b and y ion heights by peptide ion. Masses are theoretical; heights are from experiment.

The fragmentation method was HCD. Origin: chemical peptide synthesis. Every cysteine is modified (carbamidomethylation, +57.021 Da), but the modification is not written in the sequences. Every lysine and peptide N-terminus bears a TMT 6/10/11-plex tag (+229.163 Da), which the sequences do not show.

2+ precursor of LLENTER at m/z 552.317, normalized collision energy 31
175.119   100 "y_1" | 304.162   7 "y_2" | 343.254   36 "b_1"
405.209   2 "y_3" | 456.338   25 "b_2" | 519.252   37 "y_4"
585.381   48 "b_3" | 648.295   18 "y_5" | 699.424   35 "b_4"
761.379   51 "y_6" | 800.472   30 "b_5" | 929.514   74 "b_6"

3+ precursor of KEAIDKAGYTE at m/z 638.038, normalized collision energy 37
148.060   22 "y_1" | 249.108   26 "y_2" | 294.218   15 "b_1^2"
358.739   50 "b_2^2" | 394.258   42 "b_3^2" | 450.800   21 "b_4^2"
508.313   100 "b_5^2" | 587.428   7 "b_1" | 686.942   8 "b_6^2"
716.471   11 "b_2" | 722.461   11 "b_7^2" | 750.971   19 "b_8^2"
787.508   7 "b_3" | 832.503   5 "b_9^2" | 897.488   34 "y_6"
900.592   8 "b_4" | 1012.515   17 "y_7" | 1015.619   16 "b_5"
1125.599   5 "y_8" | 1196.636   8 "y_9"

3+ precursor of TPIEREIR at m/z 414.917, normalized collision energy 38
175.119   36 "y_1" | 287.177   15 "y_4^2" | 288.203   52 "y_2"
331.218   100 "b_1" | 351.698   3 "y_5^2" | 408.240   2 "y_6^2"
413.753   16 "b_5^2" | 417.246   17 "y_3" | 428.271   2 "b_2"
456.767   37 "y_7^2" | 478.274   19 "b_6^2" | 534.816   6 "b_7^2"
541.355   16 "b_3" | 573.347   2 "y_4" | 670.397   6 "b_4"
702.389   1 "y_5" | 912.526   3 "y_7"

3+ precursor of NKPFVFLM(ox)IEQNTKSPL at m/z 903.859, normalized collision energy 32
229.155   63 "y_2" | 316.187   8 "y_3" | 344.213   3 "b_1"
351.239   8 "b_2^2" | 473.300   12 "b_4^2" | 522.834   38 "b_5^2"
596.368   73 "b_6^2" | 652.910   86 "b_7^2" | 673.445   18 "y_4"
701.471   11 "b_2" | 726.428   100 "b_8^2" | 774.492   17 "y_5"
782.970   32 "b_9^2" | 847.491   40 "b_10^2" | 888.535   32 "y_6"
911.521   15 "b_11^2" | 945.592   5 "b_4" | 968.542   8 "b_12^2"
1016.594   26 "y_7" | 1019.066   3 "b_13^2" | 1044.661   10 "b_5"
1145.636   27 "y_8" | 1191.729   10 "b_6" | 1241.211   5 "b_15^2"
1258.720   13 "y_9" | 1304.813   10 "b_7" | 1405.756   5 "y_10"

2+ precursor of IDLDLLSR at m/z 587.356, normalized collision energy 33
175.119   29 "y_1" | 262.151   6 "y_2" | 343.254   12 "b_1"
375.235   4 "y_3" | 458.281   34 "b_2" | 488.319   87 "y_4"
571.365   6 "b_3" | 603.346   4 "y_5" | 686.392   100 "b_4"
716.430   33 "y_6" | 799.476   45 "b_5" | 831.457   21 "y_7"
912.560   21 "b_6" | 999.592   12 "b_7"

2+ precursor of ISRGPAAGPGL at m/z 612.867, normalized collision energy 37
189.123   7 "y_2" | 286.176   100 "y_3" | 343.198   48 "y_4"
343.254   20 "b_1" | 406.253   16 "b_6^2" | 414.235   9 "y_5"
430.286   7 "b_2" | 441.772   25 "b_7^2" | 470.282   48 "b_8^2"
518.809   23 "b_9^2" | 547.319   48 "b_10^2" | 582.325   7 "y_7"
586.387   11 "b_3" | 639.346   9 "y_8" | 643.409   7 "b_4"
811.499   9 "b_6" | 882.479   32 "y_10" | 939.557   30 "b_8"

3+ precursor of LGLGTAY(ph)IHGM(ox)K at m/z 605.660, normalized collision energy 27
343.254   10 "b_1" | 359.199   55 "y_4^2" | 376.276   24 "y_1"
415.741   18 "y_5^2" | 513.360   7 "b_3" | 523.311   9 "y_2"
537.256   5 "y_6^2" | 570.381   4 "b_4" | 580.333   77 "y_3"
618.323   100 "b_9^2" | 623.299   5 "y_8^2" | 646.834   17 "b_10^2"
651.809   12 "y_9^2" | 717.392   19 "y_4" | 720.351   9 "b_11^2"
736.862   16 "y_11^2" | 742.466   13 "b_6" | 985.496   15 "b_7"
1098.580   21 "b_8"

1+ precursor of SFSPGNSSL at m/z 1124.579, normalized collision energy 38
132.102   2 "y_1" | 219.134   3 "y_2" | 306.166   2 "y_3"
317.202   100 "b_1" | 464.271   90 "b_2" | 551.303   99 "b_3"
574.283   25 "y_6" | 661.315   4 "y_7" | 705.377   14 "b_5"
819.420   21 "b_6" | 906.452   8 "b_7" | 993.484   4 "b_8"

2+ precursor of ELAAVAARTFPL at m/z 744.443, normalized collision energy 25
229.155   100 "y_2" | 359.213   79 "b_1" | 376.223   11 "y_3"
472.297   56 "b_2" | 506.311   41 "b_8^2" | 543.334   38 "b_3"
556.835   24 "b_9^2" | 614.371   37 "b_4" | 630.369   96 "b_10^2"
678.896   29 "b_11^2" | 704.409   16 "y_6" | 713.440   35 "b_5"
775.446   25 "y_7" | 784.477   19 "b_6" | 874.515   17 "y_8"
945.552   30 "y_9" | 1016.589   33 "y_10" | 1129.673   31 "y_11"
1259.731   23 "b_10"

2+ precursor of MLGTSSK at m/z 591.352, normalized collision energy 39
361.211   100 "b_1" | 376.276   57 "y_1" | 463.308   39 "y_2"
474.295   35 "b_2" | 531.316   17 "b_3" | 550.340   27 "y_3"
632.364   18 "b_4" | 651.387   23 "y_4" | 708.409   62 "y_5"
719.396   15 "b_5" | 806.428   7 "b_6" | 821.493   60 "y_6"

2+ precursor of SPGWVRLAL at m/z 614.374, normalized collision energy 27
132.102   2 "y_1" | 203.139   6 "y_2" | 317.202   100 "b_1"
456.277   6 "y_8^2" | 456.766   38 "b_6^2" | 471.276   3 "b_3"
472.324   2 "y_4" | 513.308   15 "b_7^2" | 548.827   39 "b_8^2"
657.356   16 "b_4" | 756.424   6 "b_5" | 757.472   2 "y_6"
814.493   2 "y_7" | 911.546   41 "y_8"

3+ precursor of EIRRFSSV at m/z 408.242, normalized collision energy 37
118.086   33 "y_1" | 205.118   22 "y_2" | 314.703   10 "b_3^2"
359.213   100 "b_1" | 392.753   9 "b_4^2" | 432.756   42 "y_7^2"
466.287   3 "b_5^2" | 472.297   12 "b_2" | 509.803   4 "b_6^2"
553.319   3 "b_7^2" | 595.320   5 "y_5"